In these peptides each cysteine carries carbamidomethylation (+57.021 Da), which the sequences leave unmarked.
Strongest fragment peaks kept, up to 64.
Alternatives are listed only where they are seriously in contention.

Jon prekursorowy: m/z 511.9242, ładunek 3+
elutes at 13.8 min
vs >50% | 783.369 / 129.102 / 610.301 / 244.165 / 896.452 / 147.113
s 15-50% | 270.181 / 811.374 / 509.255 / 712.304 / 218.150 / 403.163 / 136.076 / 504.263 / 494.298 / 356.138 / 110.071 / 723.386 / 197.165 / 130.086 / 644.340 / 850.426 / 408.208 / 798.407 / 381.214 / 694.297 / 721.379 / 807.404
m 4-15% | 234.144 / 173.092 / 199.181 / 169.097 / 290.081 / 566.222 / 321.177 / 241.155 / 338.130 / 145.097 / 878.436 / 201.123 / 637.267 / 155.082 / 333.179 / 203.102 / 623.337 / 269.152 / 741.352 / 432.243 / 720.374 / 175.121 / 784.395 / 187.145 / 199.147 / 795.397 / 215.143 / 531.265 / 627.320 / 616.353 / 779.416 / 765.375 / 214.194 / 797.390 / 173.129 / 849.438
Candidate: SMHPTTGVITTSSSK
Estimated confidence: 99%
Modified residues: none
Molecular formula: C63H108N18O24S
Calculated monoisotopic mass: 1532.7505 Da
Precursor mass error: +0.2 ppm
Bond coverage: 9 of 14
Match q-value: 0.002
Protein match: Desmocollin-2 (DSC2, P33545)
Position in protein: 250-264
Cleavage: one end was not made by the enzyme
Order not shown by the fragments: S1-H3, P4-G7
Fragment annotation: 147.11 = y1, 234.14 = y2, 321.18 = y3, 408.21 = y4, 509.26 = y5, 610.30 = y6, 723.39 = y7, 356.14 = b3, 712.30 = b7, 811.37 = b8, 129.10 = y1-H2O, 130.09 = y1-NH3, 338.13 = b3-H2O, 694.30 = b7-H2O, 270.18 = internal GVI, 110.07 = imm H

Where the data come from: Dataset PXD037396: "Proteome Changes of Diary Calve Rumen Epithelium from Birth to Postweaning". Taxonomy: Bos taurus. Sample conditions: strain: Holstein; material: rumen epithelium. The sample was digested using trypsin. Spectra were acquired by HCD fragmentation; the instrument was Q Exactive HF.